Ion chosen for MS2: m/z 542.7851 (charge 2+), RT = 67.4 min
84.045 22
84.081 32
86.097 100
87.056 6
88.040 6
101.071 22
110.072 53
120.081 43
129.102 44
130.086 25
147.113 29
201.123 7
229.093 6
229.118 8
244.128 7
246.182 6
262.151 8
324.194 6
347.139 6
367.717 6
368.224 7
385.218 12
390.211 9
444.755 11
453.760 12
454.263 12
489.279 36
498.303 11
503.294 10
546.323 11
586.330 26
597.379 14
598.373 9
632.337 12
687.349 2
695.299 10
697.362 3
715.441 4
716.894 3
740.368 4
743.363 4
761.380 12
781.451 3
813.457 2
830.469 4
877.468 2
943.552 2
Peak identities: 262.151 -> y(2) +SR | 390.211 -> y(3) +Q | 503.294 -> y(4) +L | 632.337 -> y(5) +E | 761.380 -> y(6) +E | 324.194 -> b(3) +(-17.03)-QLV | 743.363 -> y(6)-H2O | 84.045 -> a(1) | 86.097 -> Imm-L/I | 101.071 -> Imm-Q
Suggested sequence: (-17.03)-QLVEELQSR
Confidence: 99%
Modifications: cyclisation to pyroglutamate on the N-terminus
Monoisotopic mass: 1083.5560 Da
Mass error: -0.4 ppm
Cleavages seen: 5 of 8
From protein: E3 ubiquitin-protein ligase MIB2 (Mib2, Q8R516)
Organism: Mus musculus
Probable second peptide in the scan: RLDLVHTAALMLDKNNLVK, 4+, precursor 541.81. Ions: 147.113 -> y(1) | 246.182 -> y(2) | 385.218 -> b(3) | 498.303 -> b(4) | 830.469 -> y(7) | 943.552 -> y(8)

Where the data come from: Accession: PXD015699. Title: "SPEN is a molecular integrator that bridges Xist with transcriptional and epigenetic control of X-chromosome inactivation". In terms of species, the sample is from Mus musculus. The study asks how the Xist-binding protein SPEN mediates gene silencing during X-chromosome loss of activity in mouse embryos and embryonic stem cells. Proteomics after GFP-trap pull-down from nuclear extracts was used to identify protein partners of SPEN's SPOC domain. Recorded for this sample: material: nuclear extract; extract: GFP-trap immunoprecipitate. Protease: trypsin. Fragmentation was carried out by HCD, with Q Exactive HF-X as the instrument.